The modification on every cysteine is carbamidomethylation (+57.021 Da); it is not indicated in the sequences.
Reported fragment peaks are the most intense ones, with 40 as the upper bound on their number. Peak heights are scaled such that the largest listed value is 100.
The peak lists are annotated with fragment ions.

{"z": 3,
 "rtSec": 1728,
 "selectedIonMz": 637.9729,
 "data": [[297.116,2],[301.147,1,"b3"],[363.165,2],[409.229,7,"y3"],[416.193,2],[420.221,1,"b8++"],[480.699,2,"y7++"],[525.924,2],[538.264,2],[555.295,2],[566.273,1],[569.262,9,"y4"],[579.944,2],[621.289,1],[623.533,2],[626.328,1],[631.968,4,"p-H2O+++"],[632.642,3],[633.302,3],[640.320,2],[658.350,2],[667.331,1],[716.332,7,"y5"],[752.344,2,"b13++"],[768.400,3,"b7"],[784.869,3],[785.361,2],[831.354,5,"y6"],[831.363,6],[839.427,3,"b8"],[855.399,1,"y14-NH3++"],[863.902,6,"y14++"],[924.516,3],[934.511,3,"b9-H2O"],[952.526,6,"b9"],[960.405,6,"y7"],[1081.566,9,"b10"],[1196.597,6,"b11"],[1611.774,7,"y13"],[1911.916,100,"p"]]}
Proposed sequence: GKDDRPVALEDFCPHR
Assignment confidence: almost certain
Other candidates: n/a
Precursor mass error: -4.6 ppm; Matched intensity: 81%; Cleavages seen: 9 of 15; Protein match: Vanillate demethylase oxygenase subunit A vanA (vanA, A0A0H3CAL1); Organism: Caulobacter vibrioides; Neutral mass: 1910.897 Da

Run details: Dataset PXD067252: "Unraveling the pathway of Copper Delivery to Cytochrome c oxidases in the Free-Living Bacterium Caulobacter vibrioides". Source species: Caulobacter vibrioides NA1000. Conditions of this sample: strain: NA1000; material: whole cells. Digestion of the proteins employed trypsin. The data come from timsTOF Pro.